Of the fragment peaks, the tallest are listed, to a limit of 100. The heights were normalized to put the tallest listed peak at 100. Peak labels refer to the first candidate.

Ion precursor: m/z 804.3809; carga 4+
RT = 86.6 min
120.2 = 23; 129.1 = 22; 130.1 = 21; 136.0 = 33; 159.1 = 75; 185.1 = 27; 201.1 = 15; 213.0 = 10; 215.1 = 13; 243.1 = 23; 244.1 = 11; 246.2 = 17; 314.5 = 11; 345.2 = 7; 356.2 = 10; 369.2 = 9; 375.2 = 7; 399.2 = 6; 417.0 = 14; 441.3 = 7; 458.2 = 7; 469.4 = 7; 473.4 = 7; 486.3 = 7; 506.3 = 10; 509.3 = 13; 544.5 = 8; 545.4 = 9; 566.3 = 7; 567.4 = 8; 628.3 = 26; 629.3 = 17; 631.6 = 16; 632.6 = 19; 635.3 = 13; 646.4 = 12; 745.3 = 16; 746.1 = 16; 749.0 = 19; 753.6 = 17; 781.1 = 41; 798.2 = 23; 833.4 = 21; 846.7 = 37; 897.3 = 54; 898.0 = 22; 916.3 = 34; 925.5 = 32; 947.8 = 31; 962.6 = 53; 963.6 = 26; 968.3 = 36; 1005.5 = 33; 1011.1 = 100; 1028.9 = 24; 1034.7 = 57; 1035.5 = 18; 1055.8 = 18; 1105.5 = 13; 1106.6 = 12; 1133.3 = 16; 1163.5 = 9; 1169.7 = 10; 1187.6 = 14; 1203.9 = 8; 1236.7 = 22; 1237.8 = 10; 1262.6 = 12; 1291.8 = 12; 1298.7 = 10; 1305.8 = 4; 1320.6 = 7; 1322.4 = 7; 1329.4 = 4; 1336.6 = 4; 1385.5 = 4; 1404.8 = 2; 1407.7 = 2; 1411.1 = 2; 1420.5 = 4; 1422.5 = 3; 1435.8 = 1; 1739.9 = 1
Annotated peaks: {"y24+++": 1011.1, "imm W": 159.1, "y25+++": 1034.7, "y15++": 897.3, "y16++": 962.6, "y13++": 781.1, "y14++": 846.7, "y23+++ or b16-H2O++": 968.3, "y8": 1005.5, "imm Y": 136.0, "y22+++": 925.5, "b23+++": 947.8, "b2": 185.1, "y17++": 1055.8, "y2": 246.2, "y6-H2O or y12++": 745.3, "y9": 1133.3, "b9 or b18++": 1105.5, "y5": 635.3, "y10": 1262.6, "b10++": 646.4, "b10": 1291.8, "y4": 506.3, "y19++": 1163.5, "y9++": 567.4, "y3": 375.2, "b23++": 1420.5, "y21++": 1305.8, "b11": 1422.5}
Best candidate: LAEQYREQSWMTMANLEKELQEMEAR - confident
PTMs: none
Formula: C136H216N38O46S3
Monoisotopic mass: 3213.4893 Da
Mass error: +1.6 ppm
Intensity explained: 53%
Cleavages seen: 17 of 25
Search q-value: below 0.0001
Protein: DnaJ homolog subfamily C member 21 (Dnajc21, E9Q8D0)
Organism: Mus musculus
Residues whose order the peaks leave open: E3-Q4, R6-E7, Q8-S9, A14-L16, E19-Q21, A25-R26

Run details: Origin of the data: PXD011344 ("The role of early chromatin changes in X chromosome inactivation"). The sample derives from Mus musculus. Experimental condition: strain: TX1072 female embryonic stem cell line or derived clone; material: embryonic stem cell nuclear extract; extract: anti-FLAG immunoprecipitation, on-bead digest. The proteins were cleaved with trypsin. The fragmentation method was HCD, and the measurements were made on Orbitrap Fusion. Expect fragment mass errors of up to 0.5 m/z.